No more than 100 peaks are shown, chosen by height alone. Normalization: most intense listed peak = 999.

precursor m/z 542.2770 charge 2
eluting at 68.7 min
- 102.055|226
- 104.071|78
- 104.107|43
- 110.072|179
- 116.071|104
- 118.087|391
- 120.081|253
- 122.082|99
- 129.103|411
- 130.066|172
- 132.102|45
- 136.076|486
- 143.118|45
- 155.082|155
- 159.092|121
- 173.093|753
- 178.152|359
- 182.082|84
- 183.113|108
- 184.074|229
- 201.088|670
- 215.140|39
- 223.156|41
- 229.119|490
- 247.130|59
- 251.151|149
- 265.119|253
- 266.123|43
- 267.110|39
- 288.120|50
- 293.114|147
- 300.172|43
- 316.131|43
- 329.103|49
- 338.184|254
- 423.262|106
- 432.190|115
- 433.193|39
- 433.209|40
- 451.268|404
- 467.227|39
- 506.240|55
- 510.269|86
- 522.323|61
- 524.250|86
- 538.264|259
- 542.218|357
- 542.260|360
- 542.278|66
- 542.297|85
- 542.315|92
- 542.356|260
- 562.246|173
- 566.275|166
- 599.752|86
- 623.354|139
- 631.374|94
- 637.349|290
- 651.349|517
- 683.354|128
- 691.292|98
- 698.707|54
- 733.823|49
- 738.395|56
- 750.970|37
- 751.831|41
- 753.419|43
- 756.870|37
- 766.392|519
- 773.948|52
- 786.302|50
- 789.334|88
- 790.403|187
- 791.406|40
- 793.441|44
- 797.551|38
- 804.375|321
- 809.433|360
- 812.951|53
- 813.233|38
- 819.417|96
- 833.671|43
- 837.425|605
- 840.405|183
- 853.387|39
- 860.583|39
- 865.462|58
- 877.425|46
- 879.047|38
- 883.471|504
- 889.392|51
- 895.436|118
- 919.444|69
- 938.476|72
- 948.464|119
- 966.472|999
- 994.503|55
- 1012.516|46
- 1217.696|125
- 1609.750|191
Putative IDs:
  AESIHLWEV (near certain, 99%)
PTMs: none; Elemental formula: C50H74N12O15; Calculated monoisotopic mass: 1082.5397 Da; Explained intensity: 48%; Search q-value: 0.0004; Neutral mass: 1082.539 Da; Order not fixed by the main ion series: none
Fragment annotation: 118.087 y1, 247.130 y2, 433.209 y3, 683.354 y5, 883.471 y7, 1012.516 y8, 201.088 b2, 288.120 b3, 538.264 b5, 651.349 b6, 837.425 b7, 966.472 b8, 229.119 y2-18, 865.462 y7-18, 994.503 y8-18, 819.417 b7-18, 948.464 b8-18, 173.093 a2, 510.269 a5, 623.354 a6, 809.433 a7, 938.476 a8, 542.278 precursor(2+), 338.184 int(SIH), 451.268 int(SIHL), 467.227 int(ESIH), 566.275 int(HLWE), 102.055 imm E, 110.072 imm H, 159.092 imm W

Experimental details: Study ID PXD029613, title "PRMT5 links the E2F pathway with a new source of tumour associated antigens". The sample originates from Homo sapiens. Prep note: protease digestion skipped. Data acquired on Orbitrap Fusion Lumos.